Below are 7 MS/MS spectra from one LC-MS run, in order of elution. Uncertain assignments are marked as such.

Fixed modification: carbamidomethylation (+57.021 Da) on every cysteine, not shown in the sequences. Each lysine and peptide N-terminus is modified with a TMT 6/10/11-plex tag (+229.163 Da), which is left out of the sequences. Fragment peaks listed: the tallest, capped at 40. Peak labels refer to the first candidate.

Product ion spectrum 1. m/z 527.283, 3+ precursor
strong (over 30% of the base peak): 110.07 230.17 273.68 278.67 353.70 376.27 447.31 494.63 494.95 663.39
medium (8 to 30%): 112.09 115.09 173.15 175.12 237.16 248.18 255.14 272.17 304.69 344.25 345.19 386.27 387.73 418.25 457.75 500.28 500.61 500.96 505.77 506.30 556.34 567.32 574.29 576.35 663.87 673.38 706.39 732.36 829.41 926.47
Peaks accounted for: 376.27 -> y1, 447.31 -> y2, 576.35 -> y3, 663.39 -> y4, 386.27 -> b1, 506.30 -> b2-NH3, 706.39 -> b4-H3PO4, 353.70 -> b4-H3PO4^2, 494.63 -> p-H3PO4^3, 110.07 -> imm H, 112.09 -> imm R-NH3, 230.17 -> intact tag
Best match: RHNS[Phospho]ISEAK
Certainty: 99%
Modifications: phosphorylation on S4
Intensity explained: 43%
Bond coverage: 5 of 8
Protein: 1-phosphatidylinositol 4,5-bisphosphate phosphodiesterase beta-3 (PLCB3, Q01970)
Neutral mass: 1578.827 Da

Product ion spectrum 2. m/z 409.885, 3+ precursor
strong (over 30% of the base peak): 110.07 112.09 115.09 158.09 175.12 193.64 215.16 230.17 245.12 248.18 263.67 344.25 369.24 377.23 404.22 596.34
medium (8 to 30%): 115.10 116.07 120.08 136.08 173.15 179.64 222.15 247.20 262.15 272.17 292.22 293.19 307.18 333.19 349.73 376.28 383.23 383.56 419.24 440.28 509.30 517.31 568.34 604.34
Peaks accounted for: 175.12 -> y1, 262.15 -> y2, 333.19 -> y3, 404.22 -> y4, 517.31 -> y5, 604.34 -> y6, 193.64 -> b1^2, 158.09 -> y1-NH3, 245.12 -> y2-NH3, 440.28 -> b2-NH3, 263.67 -> b3-H3PO4^2, 307.18 -> b4-H3PO4^2, 377.23 -> p-H3PO4^3, 112.09 -> imm R-NH3, 230.17 -> intact tag
Best match: RAS[Phospho]SIAASR
Certainty: 99%
Modifications: phosphorylation on S3
Intensity explained: 53%
Bond coverage: 7 of 8
Protein: Tetratricopeptide repeat protein 7A (TTC7A, Q9ULT0)
Neutral mass: 1226.633 Da

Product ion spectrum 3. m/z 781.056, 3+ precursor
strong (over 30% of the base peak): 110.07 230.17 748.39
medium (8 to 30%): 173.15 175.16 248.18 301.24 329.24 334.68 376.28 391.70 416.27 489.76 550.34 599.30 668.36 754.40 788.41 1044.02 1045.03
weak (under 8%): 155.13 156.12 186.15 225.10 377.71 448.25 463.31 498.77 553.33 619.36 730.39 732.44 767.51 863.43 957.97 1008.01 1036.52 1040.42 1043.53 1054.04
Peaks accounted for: 376.28 -> y1, 463.31 -> y2, 550.34 -> y3, 329.24 -> b1, 416.27 -> b2, 553.33 -> b3, 668.36 -> b4, 334.68 -> b4^2, 391.70 -> b5^2, 448.25 -> b6^2, 498.77 -> b7^2, 748.39 -> b11^2, 619.36 -> y4-H3PO4, 863.43 -> y6-H3PO4, 788.41 -> y12-H3PO4^2, 957.97 -> y15-H3PO4^2, 489.76 -> b7-H2O^2, 301.24 -> a1, 225.10 -> internal SH, 110.07 -> imm H, 230.17 -> intact tag
Best match: VSHDNLTVERDES[Phospho]SSK
Certainty: 95%
Modifications: phosphorylation on S13
Intensity explained: 70%
Bond coverage: 11 of 15
Protein: E3 ubiquitin-protein ligase Midline-1 (MID1, O15344)
Neutral mass: 2340.146 Da

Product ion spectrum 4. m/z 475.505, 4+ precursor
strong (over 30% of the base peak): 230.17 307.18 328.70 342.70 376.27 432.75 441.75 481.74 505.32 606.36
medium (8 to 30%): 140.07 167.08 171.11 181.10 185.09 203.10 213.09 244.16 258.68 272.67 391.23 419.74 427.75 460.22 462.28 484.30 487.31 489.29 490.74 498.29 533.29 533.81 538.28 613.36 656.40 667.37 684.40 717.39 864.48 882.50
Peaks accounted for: 376.27 -> y1, 505.32 -> y2, 606.36 -> y3, 272.67 -> b3^2, 490.74 -> b7^2, 487.31 -> y2-H2O, 244.16 -> y2-H2O^2, 717.39 -> y4-H2O, 613.36 -> b4-H3PO4, 307.18 -> b4-H3PO4^2, 684.40 -> b5-H3PO4, 342.70 -> b5-H3PO4^2, 391.23 -> b6-H3PO4^2, 882.50 -> b7-H3PO4, 441.75 -> b7-H3PO4^2, 481.74 -> b7-H2O^2, 498.29 -> b8-H3PO4^2, 538.28 -> b8-H2O^2, 533.81 -> b9-H3PO4^2, 230.17 -> intact tag
Best match: RSAS[Phospho]APTLAETEK
Certainty: 95%
Modifications: phosphorylation on S4
Intensity explained: 66%
Bond coverage: 5 of 12
Protein: Isoform 2 of Liprin-beta-1 (PPFIBP1, Q86W92-2)
Neutral mass: 1897.991 Da

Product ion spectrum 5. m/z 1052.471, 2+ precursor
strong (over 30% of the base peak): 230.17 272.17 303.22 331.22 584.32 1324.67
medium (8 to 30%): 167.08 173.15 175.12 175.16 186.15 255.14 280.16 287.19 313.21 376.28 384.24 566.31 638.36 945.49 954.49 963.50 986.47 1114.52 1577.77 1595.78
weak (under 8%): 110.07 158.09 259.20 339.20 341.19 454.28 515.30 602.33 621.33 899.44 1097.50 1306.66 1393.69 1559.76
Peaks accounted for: 175.12 -> y1, 272.17 -> y2, 331.22 -> b1, 515.30 -> b3, 158.09 -> y1-NH3, 255.14 -> y2-NH3, 341.19 -> y3-H3PO4, 454.28 -> y4-H3PO4, 638.36 -> y6-H3PO4, 899.44 -> y8-H3PO4, 986.47 -> y9-H3PO4, 1114.52 -> y10-H3PO4, 1324.67 -> y12-H3PO4, 584.32 -> b4-H3PO4, 303.22 -> a1, 339.20 -> internal PLQ, 230.17 -> intact tag
Best match: TPSS[Phospho]PLQSCTPSLS[Phospho]PR
Certainty: 98%
Modifications: phosphorylation on S4 and phosphorylation on S14
Intensity explained: 66%
Bond coverage: 4 of 15
Protein: Adrenocortical dysplasia protein homolog (ACD, Q96AP0)
Neutral mass: 2102.927 Da

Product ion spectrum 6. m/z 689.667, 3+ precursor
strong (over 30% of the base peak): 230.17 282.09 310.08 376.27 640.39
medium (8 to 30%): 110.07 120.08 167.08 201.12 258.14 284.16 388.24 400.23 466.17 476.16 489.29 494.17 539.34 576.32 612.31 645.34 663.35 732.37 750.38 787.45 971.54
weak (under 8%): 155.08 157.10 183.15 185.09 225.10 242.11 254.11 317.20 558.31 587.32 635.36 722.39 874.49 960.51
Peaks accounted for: 317.20 -> b1, 388.24 -> b2, 489.29 -> b3, 576.32 -> b4, 663.35 -> b5, 750.38 -> b6, 201.12 -> y2-H2O, 558.31 -> b4-H2O, 645.34 -> b5-H2O, 732.37 -> b6-H2O, 635.36 -> a5, 722.39 -> a6, 242.11 -> internal SPG, 110.07 -> imm H, 230.17 -> intact tag
Best match: SATSSSPGS[Phospho]PLHSLETSL
Certainty: 55%
Could also be: SATSSSPGSPLHSLETS[Phospho]L - 15%; SATSSSPGSPLHS[Phospho]LETSL - 10%; SATSSSPGSPLHSLET[Phospho]SL - 5%
Neutral mass: 2065.979 Da

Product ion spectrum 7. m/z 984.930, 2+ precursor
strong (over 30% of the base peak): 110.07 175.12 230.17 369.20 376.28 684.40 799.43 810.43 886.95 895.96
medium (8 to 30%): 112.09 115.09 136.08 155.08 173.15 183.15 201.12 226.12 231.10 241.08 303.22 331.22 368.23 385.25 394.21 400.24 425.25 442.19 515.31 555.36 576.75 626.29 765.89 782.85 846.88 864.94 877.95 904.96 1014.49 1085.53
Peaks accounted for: 175.12 -> y1, 385.25 -> y3, 555.36 -> y5, 684.40 -> y6, 799.43 -> y7, 331.22 -> b1, 368.23 -> y3-NH3, 425.25 -> y4-NH3, 400.24 -> b2-H3PO4, 303.22 -> a1, 112.09 -> imm R-NH3, 230.17 -> intact tag
Best match: TS[Phospho]FSVGS[Phospho]DDELGPIR
Certainty: 45%
Could also be: TS[Phospho]FS[Phospho]VGSDDELGPIR - 40%; TSFS[Phospho]VGS[Phospho]DDELGPIR - 10%
Protein: Rho GTPase-activating protein 35 (ARHGAP35, Q9NRY4)
Neutral mass: 1967.845 Da

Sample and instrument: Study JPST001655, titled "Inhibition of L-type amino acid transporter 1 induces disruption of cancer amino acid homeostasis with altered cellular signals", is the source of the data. Biological source: Homo sapiens. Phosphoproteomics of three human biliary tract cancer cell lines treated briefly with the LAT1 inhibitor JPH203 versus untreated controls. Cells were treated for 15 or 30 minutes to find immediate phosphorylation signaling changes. Sample conditions: material: biliary tract cancer cells; strain: KKU-100; time: 15 min; extract: Fe(III)-IMAC phosphopeptide enrichment. Protein cleavage by trypsin. Mass spectrometer: Q Exactive.